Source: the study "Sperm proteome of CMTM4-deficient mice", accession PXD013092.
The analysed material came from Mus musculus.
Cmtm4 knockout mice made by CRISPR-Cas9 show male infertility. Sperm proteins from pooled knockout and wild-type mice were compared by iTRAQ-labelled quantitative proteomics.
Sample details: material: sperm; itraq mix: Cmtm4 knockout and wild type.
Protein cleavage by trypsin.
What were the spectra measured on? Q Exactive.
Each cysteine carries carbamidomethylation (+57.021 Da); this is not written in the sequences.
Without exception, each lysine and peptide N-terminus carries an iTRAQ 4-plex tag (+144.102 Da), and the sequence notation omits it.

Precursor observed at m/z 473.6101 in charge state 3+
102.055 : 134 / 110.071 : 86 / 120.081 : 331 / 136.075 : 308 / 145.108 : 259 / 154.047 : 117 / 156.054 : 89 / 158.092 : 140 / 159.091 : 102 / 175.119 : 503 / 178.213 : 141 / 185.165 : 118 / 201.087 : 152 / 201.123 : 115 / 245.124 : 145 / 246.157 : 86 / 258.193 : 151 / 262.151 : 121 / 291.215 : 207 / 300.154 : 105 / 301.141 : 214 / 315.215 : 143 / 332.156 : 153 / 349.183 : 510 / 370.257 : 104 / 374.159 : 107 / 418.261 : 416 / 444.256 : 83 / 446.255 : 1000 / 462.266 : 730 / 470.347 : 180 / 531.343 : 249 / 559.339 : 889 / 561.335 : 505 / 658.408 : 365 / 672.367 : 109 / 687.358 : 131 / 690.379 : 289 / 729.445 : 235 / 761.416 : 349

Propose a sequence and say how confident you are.
LGMIVAEVISSR
Chance of being right: 0.99

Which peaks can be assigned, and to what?
175.119  y1
262.151  y2
349.183  y3
462.266  y4
561.335  y5
690.379  y6
761.416  y7
258.193  b1
315.215  b2
446.255  b3
559.339  b4
658.408  b5
729.445  b6
158.092  y1-NH3
245.124  y2-NH3
332.156  y3-NH3
444.256  y4-H2O
672.367  y6-H2O
418.261  a3
531.343  a4
201.087  internal AE
201.123  internal IS
300.154  internal VAE
102.055  Imm-E
145.108  intact tag

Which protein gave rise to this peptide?
Telomere length regulation protein TEL2 homolog (Telo2, Q9DC40), residues 405 to 416 (other genes whose proteins hold it: 1).

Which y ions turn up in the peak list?
y1, y2, y3, y4, y5, y6 and y7.